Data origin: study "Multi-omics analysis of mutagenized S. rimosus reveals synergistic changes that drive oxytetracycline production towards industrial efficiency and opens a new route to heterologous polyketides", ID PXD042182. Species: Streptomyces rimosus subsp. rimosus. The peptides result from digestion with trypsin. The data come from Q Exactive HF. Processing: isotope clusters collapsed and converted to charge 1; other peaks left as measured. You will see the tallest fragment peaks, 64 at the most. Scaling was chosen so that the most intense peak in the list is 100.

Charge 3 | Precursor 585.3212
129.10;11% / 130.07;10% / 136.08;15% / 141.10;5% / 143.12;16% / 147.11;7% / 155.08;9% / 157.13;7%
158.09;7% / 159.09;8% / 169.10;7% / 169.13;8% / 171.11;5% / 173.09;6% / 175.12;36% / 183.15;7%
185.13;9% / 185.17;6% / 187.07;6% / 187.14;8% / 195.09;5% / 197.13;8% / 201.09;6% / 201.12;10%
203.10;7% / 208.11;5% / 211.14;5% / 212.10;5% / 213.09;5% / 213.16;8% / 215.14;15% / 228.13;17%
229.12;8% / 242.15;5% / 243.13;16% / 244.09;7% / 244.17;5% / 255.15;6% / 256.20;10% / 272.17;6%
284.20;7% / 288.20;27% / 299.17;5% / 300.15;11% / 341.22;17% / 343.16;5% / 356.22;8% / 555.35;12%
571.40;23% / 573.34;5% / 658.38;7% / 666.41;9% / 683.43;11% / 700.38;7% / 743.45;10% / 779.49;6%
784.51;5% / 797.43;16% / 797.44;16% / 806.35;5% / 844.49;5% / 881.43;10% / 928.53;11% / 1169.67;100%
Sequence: [Carbamidomethyl]-LLDEGQAGENVGLLLR (prob. 0.40)
Neutral mass: 1752.942 Da
Explained peaks: 1169.67 y11, 175.12 y1, 288.20 y2, 571.40 y5, 143.12 a1, 256.20 a2, 284.20 b2, 158.09 y1-NH3, 784.51 y7, 171.11 b1, 343.16 internal ENV